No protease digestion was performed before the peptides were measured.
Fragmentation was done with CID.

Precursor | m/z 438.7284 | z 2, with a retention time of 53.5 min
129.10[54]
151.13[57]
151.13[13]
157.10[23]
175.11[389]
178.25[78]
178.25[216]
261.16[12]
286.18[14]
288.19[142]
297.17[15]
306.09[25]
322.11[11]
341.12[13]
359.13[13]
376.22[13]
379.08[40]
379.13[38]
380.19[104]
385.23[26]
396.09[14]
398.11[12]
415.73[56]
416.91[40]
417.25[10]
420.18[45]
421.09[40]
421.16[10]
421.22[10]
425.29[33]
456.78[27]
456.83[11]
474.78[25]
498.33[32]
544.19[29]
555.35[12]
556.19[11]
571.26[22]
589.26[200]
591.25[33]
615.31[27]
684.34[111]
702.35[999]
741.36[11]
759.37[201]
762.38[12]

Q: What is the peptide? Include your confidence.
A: SM(ox)SGPLIGV
P(correct): 99%

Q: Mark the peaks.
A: 157.10 -> y2-H2O; 175.11 -> y2; 288.19 -> y3; 322.11 -> b3; 379.13 -> b4; 498.33 -> y5; 555.35 -> y6; 571.26 -> b6-H2O; 589.26 -> b6; 684.34 -> b7-H2O; 702.35 -> b7; 741.36 -> b8-H2O; 759.37 -> b8